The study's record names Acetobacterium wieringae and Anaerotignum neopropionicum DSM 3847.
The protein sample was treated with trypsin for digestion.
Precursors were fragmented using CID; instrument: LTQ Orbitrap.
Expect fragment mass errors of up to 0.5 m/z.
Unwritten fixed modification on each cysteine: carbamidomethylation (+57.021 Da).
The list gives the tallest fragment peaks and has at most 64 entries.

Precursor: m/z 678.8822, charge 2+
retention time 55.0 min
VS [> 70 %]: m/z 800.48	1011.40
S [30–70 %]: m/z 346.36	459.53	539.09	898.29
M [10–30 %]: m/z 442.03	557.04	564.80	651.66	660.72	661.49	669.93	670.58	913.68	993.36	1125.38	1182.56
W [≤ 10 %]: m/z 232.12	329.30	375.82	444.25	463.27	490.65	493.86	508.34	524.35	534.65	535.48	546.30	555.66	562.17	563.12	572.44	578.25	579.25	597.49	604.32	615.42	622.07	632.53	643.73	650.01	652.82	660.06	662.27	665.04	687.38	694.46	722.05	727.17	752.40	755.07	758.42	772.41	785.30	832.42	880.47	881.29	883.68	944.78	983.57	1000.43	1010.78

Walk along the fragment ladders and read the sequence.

Precursor m/z = 678.8822, charge = 2+, neutral mass = 1355.750 Da.

From a start of water plus a proton (19.018), the y ions read from the C-terminal end:
y2 232.12: +213.10 = a gap that fits G + R, or N + V (order open)
y3 346.36: +114.24 = N
y4 459.53: +113.17 = L/I
y5 572.44: +112.91 = L/I
y6 687.38: +114.94 = D
y7 800.48: +113.10 = L/I
y8 913.68: +113.20 = L/I
y9 1000.43: +86.75 = S
Step from the final y ion to the whole peptide (MH+): 356.33 = an unassigned stretch

From the N-terminus, the b series, with one proton (1.007) as its origin:
b? 444.25: +443.24 = an unassigned stretch
b? 557.04: +112.79 = L/I
b? 785.30: +228.26 = a gap that fits D + L/I, or E + V, or M + P, or N + N (order open)
b? 898.29: +112.99 = L/I
b? 1011.40: +113.11 = L/I
b? 1125.38: +113.98 = N
b? 1182.56: +57.18 = G
Last b ion to MH+ minus water: 156.19 = R

Partial sequence: (356.33 Da)SLLDLLNGR. I and L are not distinguished.

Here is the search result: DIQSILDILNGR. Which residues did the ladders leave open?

The gap of 356.33 is DIQ, calculated 356.170.
Peptide mass: 1355.741 Da (calculated).

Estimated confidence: 99%
Assignments: y2 = 232.12 | y3 = 346.36 | y4-NH3 = 442.03 | b4 = 444.25 | y4 = 459.53 | b5-H2O = 539.09 | b5 = 557.04 | y10++ = 564.80 | y5 = 572.44 | precursor-H2O++ = 669.93 | y6 = 687.38 | b7 = 785.30 | y7 = 800.48 | b8-H2O = 880.47 | b8-NH3 = 881.29 | b8 = 898.29 | y8 = 913.68 | b9-H2O = 993.36 | y9 = 1000.43 | b9 = 1011.40 | b10 = 1125.38 | b11 = 1182.56